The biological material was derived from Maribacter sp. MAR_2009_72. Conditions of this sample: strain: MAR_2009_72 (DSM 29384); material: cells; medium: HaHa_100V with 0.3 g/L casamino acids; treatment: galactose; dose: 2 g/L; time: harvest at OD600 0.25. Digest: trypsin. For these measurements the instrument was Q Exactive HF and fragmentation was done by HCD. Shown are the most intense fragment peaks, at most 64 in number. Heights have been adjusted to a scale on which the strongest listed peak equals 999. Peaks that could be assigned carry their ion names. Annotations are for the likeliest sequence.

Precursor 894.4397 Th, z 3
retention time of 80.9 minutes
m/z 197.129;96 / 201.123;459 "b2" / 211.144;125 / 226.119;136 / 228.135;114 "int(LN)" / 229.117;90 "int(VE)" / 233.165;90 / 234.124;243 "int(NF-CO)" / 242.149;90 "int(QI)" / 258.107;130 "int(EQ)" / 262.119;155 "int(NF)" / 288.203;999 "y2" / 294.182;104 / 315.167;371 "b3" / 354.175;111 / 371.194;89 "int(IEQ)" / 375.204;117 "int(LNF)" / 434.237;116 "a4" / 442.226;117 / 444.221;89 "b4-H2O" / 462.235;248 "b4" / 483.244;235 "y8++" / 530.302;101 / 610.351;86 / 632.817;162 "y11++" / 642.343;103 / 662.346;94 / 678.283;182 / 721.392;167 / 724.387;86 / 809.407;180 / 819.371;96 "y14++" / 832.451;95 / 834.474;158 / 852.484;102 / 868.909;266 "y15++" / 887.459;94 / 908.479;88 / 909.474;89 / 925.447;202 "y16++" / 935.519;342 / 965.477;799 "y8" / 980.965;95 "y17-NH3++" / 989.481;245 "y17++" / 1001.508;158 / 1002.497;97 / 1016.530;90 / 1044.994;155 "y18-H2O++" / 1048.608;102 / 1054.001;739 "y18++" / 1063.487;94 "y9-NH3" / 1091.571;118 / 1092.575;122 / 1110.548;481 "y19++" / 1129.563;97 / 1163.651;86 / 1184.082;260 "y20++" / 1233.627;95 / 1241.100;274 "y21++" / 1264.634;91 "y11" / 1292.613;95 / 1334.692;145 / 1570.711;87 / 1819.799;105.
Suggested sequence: SLNFIEQIVEEDLAN[Deamidated]GYGREDLR
P(correct): 0.99
Runners-up: none
Modified residues: deamidation on N15 | Molecular formula: C116H181N31O42 | Calculated mass: 2680.2980 Da | Intensity explained: 64% | Bonds covered: 11 of 22 | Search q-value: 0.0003 | Stretches of unproven order: S1-L2, E10-D12, L13-N15, G16-D21, L22-R23